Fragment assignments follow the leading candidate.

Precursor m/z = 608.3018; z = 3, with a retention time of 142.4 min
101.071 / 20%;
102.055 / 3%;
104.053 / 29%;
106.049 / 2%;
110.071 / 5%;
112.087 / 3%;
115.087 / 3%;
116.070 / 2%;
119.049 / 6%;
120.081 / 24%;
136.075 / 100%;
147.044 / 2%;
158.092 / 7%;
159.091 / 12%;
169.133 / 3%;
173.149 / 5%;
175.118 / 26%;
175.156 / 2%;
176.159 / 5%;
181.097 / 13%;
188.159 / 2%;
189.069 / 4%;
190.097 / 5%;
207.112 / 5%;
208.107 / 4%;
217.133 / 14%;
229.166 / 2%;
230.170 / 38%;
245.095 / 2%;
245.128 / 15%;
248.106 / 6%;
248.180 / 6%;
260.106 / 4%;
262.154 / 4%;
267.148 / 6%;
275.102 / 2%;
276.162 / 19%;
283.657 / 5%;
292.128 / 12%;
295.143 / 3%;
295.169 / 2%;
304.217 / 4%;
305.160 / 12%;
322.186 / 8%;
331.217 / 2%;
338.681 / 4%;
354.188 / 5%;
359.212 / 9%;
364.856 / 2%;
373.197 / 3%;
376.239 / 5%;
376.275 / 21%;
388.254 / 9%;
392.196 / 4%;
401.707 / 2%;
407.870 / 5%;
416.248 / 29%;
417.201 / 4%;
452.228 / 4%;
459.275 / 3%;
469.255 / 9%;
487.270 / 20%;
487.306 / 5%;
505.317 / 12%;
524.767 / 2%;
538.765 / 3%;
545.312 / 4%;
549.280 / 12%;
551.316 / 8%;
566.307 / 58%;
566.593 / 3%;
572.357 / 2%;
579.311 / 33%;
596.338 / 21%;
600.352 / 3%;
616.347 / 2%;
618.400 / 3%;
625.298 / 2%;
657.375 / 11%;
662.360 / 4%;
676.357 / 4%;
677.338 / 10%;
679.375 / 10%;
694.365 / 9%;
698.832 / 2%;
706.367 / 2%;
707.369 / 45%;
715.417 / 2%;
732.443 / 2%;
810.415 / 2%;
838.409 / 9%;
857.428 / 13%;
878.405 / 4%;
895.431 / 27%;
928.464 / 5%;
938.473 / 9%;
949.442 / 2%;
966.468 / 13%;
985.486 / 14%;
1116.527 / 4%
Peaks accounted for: y1 +R at 175.12 | y2 +F at 322.19 | y3 +F at 469.26 | y4 +P at 566.31 | y4 2+ at 283.66 | y5 +Q at 694.37 | y6 +Y at 857.43 | y7 +A at 928.46 | y8 +G at 985.49 | y9 +M at 1116.53 | b1 +(tmt)-W at 416.25 | b2 +Y at 579.31 | b3 +Q at 707.37 | b4 +M at 838.41 | b5 +G at 895.43 | b6 +A at 966.47 | y1-NH3 at 158.09 | y2-NH3 at 305.16 | y3-NH3 at 452.23 | y4-NH3 at 549.28 | y5-NH3 at 677.34 | b5-NH3 at 878.41 | b6-NH3 at 949.44 | a1 at 388.25 | a2 at 551.32 | a3 at 679.38 | a4 at 810.42 | a6 at 938.47 | internal MG at 189.07 | internal PF-CO at 217.13 | internal PF at 245.13 | internal QM at 260.11 | internal FF-CO at 267.15 | internal YQ at 292.13 | internal FF at 295.14 | internal PFF at 392.20 | imm Q at 101.07 | imm M at 104.05 | imm R-NH3 at 112.09 | imm F at 120.08 | imm Y at 136.08 | imm W at 159.09 | tag ion at 230.17
Top hit: (tmt)-WYQMGAYQPFFR (99%)
Mods: a TMT 6/10/11-plex tag on the N-terminus
Precursor error: -1.5 ppm
Explained intensity: 70%
Cleavages seen: 11 of 11
Protein: Neutral alpha-glucosidase AB (Ganab, Q8BHN3)
Protein positions: 663-674
Species: Mus musculus

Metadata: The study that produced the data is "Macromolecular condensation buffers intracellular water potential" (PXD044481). Material from Mus musculus was analysed. Experimental condition: material: primary lung fibroblasts; tmt channels: control, hypoosmotic, hyperosmotic, low temperature, high temperature (duplicates) mixed in one run. enzyme=trypsin. The instrument was Q Exactive, and the fragmentation method was HCD.